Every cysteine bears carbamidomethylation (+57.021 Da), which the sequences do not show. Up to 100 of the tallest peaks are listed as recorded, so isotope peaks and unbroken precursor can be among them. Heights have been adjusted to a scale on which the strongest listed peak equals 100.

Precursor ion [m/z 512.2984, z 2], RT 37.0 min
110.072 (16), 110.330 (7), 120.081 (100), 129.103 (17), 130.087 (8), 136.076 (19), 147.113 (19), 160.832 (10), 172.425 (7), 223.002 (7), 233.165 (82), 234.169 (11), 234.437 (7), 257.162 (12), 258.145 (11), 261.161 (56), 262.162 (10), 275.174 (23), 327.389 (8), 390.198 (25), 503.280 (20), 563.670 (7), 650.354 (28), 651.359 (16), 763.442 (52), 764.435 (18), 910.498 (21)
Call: IFLFLDQK
P(correct): 99%
Chemical formula: C51H78N10O12
Mass error: +2.1 ppm
Backbone bonds with an ion: 7 of 7
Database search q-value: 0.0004
Measured neutral mass: 1022.582 Da
Matched peaks: 120.08 F immonium, 233.17 a2, 261.16 b2, 763.44 y6, 650.35 y5, 390.20 y3, 275.17 y2, 910.50 y7, 503.28 y4, 147.11 y1, 129.10 y1-H2O, 651.36 y5 isotope, 257.16 y2-H2O, 258.15 y2-NH3, 234.17 a2 isotope, 262.16 b2 isotope, 130.09 y1-NH3

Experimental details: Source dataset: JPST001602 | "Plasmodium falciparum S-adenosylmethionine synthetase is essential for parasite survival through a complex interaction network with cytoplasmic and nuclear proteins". Sample conditions: organism: Plasmodium falciparum; strain: NF54; extract: streptavidin pull-down of biotinylated proteins; method: nanoLC-MS/MS Orbitrap Exploris 480 DDA positive mode. Peptides were produced with trypsin as the protease. Ion dissociation was performed by HCD.